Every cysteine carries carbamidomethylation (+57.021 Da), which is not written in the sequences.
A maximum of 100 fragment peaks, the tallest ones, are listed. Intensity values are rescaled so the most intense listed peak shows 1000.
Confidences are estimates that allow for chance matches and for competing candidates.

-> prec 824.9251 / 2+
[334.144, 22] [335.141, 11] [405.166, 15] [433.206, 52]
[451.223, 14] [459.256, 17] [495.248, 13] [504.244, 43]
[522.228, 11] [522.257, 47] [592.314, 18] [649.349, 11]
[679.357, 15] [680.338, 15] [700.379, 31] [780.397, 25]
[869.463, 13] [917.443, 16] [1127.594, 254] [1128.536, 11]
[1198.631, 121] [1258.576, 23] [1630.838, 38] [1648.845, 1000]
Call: SYTVAPLHTSAFQAR
Certainty: 0.99
Modified residues: none | Elemental formula: C74H113N21O22 | Precursor mass error: -0.8 ppm | Bond coverage: 7 of 14 | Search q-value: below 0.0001 | Source protein: O-antigen polymerase (CCNA_00164, A0A0H3C5B6) | Species: Caulobacter vibrioides | Measured neutral mass: 1647.836 Da | Order not shown by the fragments: S1-T3, P6-L7, A11-R15
Fragment ions: 592.314: y_5; 679.357: y_6; 780.397: y_7; 917.443: y_8; 1127.594: y_10; 1198.631: y_11; 649.349: y_12^2; 451.223: b_4; 522.257: b_5; 869.463: b_8; 334.144: b_3-H2O; 433.206: b_4-H2O; 504.244: b_5-H2O; 1648.845: p

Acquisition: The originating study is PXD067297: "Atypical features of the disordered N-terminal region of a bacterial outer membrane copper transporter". The sample derives from Caulobacter vibrioides NA1000. Conditions of this sample: strain: NA1000; medium: PYE. The proteins were cleaved with trypsin. Mass spectrometer used: timsTOF Pro.